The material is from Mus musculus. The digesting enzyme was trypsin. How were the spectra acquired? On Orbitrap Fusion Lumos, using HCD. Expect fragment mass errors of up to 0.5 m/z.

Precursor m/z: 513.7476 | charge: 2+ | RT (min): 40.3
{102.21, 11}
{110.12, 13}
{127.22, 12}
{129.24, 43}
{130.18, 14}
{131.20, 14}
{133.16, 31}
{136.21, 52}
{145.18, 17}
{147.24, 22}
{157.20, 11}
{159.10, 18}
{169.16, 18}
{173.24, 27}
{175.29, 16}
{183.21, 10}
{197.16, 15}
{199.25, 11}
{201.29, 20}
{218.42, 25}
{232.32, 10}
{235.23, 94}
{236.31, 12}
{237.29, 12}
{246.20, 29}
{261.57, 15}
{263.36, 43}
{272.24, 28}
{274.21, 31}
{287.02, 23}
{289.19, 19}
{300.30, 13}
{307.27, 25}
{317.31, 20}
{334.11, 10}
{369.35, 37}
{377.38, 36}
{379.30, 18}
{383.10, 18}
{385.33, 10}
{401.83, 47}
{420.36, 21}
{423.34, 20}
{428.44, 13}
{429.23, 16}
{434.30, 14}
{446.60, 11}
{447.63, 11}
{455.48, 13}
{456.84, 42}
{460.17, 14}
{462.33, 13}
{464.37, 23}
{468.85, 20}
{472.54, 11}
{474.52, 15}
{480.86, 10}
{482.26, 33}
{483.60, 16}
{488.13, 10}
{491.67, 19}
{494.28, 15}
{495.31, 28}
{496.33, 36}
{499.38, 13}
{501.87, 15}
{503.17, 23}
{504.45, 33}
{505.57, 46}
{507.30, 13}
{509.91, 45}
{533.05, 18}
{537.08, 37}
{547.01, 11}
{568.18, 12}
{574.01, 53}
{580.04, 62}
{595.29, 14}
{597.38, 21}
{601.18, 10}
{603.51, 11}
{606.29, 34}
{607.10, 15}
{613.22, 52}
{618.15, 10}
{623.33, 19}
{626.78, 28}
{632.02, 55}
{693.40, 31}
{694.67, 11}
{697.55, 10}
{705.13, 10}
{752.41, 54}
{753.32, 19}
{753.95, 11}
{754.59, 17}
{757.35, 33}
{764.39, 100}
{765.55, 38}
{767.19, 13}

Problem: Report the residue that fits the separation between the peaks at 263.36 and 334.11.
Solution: The gap is 70.75, which matches alanine (A), residue mass 71.04.

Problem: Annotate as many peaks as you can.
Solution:
764.39	y6
235.23	a2
263.36	b2
765.55	y6 isotope
693.40	y5
274.21	y2
175.29	y1
494.28	b4
434.30	y3
157.20	y1-H2O
334.11	b3

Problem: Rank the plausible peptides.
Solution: {"YVAC(+57.02)VC(+57.02)VR": "highly likely, 95%"}

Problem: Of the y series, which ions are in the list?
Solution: y1, y2, y3, y5 and y6.

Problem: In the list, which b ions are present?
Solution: b2, b3 and b4.